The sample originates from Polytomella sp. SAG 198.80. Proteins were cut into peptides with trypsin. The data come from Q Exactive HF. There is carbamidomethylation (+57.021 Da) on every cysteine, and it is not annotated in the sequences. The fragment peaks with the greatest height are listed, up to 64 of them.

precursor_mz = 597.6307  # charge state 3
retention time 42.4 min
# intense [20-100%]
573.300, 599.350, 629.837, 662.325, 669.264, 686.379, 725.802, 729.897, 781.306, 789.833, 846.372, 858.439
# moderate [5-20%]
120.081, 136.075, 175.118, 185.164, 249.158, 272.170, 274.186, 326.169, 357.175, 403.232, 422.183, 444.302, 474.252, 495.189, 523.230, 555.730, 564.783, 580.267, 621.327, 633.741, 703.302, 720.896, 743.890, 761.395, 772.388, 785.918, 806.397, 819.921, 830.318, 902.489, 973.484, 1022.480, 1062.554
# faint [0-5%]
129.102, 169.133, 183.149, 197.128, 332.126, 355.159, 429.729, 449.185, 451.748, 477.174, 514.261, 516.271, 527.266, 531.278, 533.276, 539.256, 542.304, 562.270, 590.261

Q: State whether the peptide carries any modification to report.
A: The answer is no.

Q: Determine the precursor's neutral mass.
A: Mass (neutral) 1789.870 Da, computed as (m/z − 1.00728) × 3.

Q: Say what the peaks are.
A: 858.439 = y8, 662.325 = y6, 973.484 = y9, 761.395 = y7, 136.075 = immonium Y, 403.232 = y4, 495.189 = b4, 590.261 = b5-H2O, 332.126 = b3, 129.102 = y1-H2O, 514.261 = y5-NH3, 429.729 = y8^2, 531.278 = y5, 477.174 = b4-H2O

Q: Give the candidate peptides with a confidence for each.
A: {"EMAYIPLDPVMQAQGK": "99%"}

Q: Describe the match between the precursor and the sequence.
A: By calculation the m/z is 597.6320, which means an error of -2.2 ppm.

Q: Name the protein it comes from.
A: ADP,ATP carrier protein (PPAR00522_LOCUS7774, A0A7S0UWW6, Polytomella parva), residues 490 to 505; the same sequence is also encoded elsewhere (other genes: 1).

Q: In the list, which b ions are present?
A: b3 and b4.